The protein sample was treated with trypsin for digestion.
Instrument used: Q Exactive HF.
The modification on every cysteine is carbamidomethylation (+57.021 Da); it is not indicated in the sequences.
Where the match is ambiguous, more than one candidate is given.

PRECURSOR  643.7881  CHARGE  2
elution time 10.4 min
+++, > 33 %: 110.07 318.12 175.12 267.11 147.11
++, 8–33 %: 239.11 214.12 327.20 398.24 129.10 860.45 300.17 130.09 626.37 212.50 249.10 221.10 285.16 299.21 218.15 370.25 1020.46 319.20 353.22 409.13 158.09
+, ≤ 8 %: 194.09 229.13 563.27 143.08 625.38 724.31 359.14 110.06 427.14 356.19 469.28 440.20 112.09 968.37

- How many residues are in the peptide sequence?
  It has 11 residues.

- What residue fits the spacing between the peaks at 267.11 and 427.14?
  A residue mass of 160.03, that of cysteine (C) with carbamidomethylation, matches the observed gap of 160.03.

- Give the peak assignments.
  y1 +K at 147.11 | y2 +A at 218.15 | y3 +T at 319.20 | y5 +ED at 563.27 | y8 +PTV at 860.45 | y9 +C at 1020.46 | b2 +HE at 267.11 | b3 +C at 427.14 | b6 +PTV at 724.31 | b8 +ED at 968.37 | y1-H2O at 129.10 | y1-NH3 at 130.09 | b2-H2O at 249.10 | b3-H2O at 409.13 | a2 at 239.11 | int CPT at 359.14 | imm(H) at 110.07

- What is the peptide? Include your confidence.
  #1 HECPTVEDTAK	0.99